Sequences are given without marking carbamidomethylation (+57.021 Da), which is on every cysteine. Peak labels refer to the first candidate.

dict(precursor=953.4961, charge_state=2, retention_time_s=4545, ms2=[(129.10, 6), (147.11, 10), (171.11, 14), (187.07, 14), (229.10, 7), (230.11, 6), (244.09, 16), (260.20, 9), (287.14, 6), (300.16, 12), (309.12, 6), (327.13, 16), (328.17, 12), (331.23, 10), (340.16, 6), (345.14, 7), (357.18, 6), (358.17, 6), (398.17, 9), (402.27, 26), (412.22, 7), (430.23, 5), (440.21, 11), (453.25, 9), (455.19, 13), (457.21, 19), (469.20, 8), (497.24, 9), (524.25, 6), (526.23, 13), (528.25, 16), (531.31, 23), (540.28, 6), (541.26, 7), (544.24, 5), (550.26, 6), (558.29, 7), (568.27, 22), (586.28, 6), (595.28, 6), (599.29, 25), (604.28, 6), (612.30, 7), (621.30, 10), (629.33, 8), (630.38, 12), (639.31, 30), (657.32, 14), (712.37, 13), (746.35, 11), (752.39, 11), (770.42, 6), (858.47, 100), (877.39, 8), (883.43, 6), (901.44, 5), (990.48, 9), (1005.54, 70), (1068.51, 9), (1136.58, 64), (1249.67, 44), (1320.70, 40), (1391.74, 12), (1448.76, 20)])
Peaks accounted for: y1-H2O 129.10; y1 147.11; b2 171.11; int(GE) 187.07; int(PM) 229.10; int(TGA) 230.11; int(GEG) 244.09; y2 260.20; int(GTGA) 287.14; b3 300.16; int(PMV) 328.17; y3 331.23; int(GEGT) 345.14; b4 357.18; y4 402.27; b5-H2O 440.21; int(PMVE) 457.21; b6-H2O 497.24; int(PMVEA) 528.25; y5 531.31; a7 558.29; b7-H2O 568.27; b7 586.28; int(PMVEAA) 599.29; a8 629.33; y6 630.38; b8-H2O 639.31; b8 657.32; b9-H2O 752.39; y8 858.47; b10-H2O 883.43; b10 901.44; y9 1005.54; y10 1136.58; y11 1249.67; y12 1320.70; y13 1391.74; y14 1448.76
Top candidate: LGEGTGAALMFPMVEAALK [0.99]
Elemental formula: C85H140N20O25S2
Calculated monoisotopic mass: 1904.9740 Da
Error: +1.9 ppm
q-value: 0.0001
Protein's organism: Dehalobacter restrictus
Precursor neutral mass: 1904.978 Da

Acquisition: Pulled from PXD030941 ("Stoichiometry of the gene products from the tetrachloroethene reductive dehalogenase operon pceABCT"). Sample origin: Dehalobacter restrictus. Proteins were subjected to digestion with trypsin. Acquisition details: instrument Orbitrap Exploris 480, fragmentation HCD.